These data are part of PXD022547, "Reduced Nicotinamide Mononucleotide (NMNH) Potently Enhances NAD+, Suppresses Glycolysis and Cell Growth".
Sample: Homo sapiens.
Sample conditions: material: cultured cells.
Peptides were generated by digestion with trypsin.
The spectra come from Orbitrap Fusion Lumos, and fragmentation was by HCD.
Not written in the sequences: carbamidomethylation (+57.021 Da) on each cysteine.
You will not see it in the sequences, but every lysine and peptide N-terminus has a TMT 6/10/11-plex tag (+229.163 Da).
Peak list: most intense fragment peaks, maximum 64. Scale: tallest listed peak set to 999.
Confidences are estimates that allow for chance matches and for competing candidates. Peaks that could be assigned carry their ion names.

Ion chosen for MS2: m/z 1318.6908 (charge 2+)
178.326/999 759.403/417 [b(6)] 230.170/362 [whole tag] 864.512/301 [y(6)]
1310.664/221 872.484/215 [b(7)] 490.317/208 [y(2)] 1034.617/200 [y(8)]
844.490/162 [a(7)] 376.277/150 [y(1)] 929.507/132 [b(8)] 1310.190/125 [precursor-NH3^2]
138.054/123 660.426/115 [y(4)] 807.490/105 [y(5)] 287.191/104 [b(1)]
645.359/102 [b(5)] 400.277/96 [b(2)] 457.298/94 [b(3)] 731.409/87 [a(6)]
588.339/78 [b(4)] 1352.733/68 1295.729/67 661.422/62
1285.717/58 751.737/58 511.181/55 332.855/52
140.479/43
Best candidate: GIGMGNIGPAGMGMEGIGFGINK (99%)
Elemental formula: C109[13C]8H192N28[15N]2O32S3
Mass error: -0.7 ppm
Share of listed intensity explained: 63%
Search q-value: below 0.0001
Species: Homo sapiens
Observed mass: 2635.367 Da
Order not fixed by the main ion series: P9-E15, G16-I17, G20-I21